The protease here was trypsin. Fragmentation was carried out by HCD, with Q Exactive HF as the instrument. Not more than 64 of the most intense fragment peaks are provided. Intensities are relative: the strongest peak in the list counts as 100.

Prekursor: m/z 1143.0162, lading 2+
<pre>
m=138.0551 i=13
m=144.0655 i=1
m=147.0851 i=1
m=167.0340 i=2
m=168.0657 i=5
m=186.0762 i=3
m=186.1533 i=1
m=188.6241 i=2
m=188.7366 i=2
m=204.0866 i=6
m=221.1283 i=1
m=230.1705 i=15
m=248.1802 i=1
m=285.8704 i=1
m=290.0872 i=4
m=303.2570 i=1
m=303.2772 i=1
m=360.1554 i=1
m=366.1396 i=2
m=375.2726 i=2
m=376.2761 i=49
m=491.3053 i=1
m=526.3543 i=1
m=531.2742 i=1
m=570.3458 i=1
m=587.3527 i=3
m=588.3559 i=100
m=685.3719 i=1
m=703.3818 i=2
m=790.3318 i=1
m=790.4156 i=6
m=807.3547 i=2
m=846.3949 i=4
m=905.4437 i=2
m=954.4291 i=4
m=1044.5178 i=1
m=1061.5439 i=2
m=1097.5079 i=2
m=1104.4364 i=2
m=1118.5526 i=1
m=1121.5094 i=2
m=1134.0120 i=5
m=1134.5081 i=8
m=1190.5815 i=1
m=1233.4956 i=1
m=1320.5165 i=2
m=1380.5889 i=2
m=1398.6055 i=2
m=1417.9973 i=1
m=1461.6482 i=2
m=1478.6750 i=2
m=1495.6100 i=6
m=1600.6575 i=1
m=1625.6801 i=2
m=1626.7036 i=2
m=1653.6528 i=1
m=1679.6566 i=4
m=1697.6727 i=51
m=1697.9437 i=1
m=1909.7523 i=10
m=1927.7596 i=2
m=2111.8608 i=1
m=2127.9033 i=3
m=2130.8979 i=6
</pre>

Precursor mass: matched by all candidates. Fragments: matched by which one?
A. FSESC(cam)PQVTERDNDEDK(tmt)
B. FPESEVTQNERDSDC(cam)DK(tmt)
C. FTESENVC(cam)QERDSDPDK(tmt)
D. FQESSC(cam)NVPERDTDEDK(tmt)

The answer is C, FTESENVC(cam)QERDSDPDK(tmt).

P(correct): 99%
Peak labels:
588.3559,y3+
1697.6727,b14+
376.2761,y1+
230.1705,intact tag
1909.7523,b16+
1134.5081,prec-NH3++
790.4156,y5+
1495.6100,b12+
1134.0120,prec-H2O++
954.4291,y14++
1679.6566,b14-H2O+
846.3949,y12++
905.4437,y6+
1461.6482,y10-NH3+
1478.6750,y10+
1061.5439,y7+
1380.5889,b11+
703.3818,y4+
807.3547,b7+
570.3458,y3-H2O+
1190.5815,y8+
790.3318,b7-NH3+
221.1283,a2+
491.3053,y2+
360.1554,b3-H2O+
685.3719,y4-H2O+
1044.5178,y7-NH3+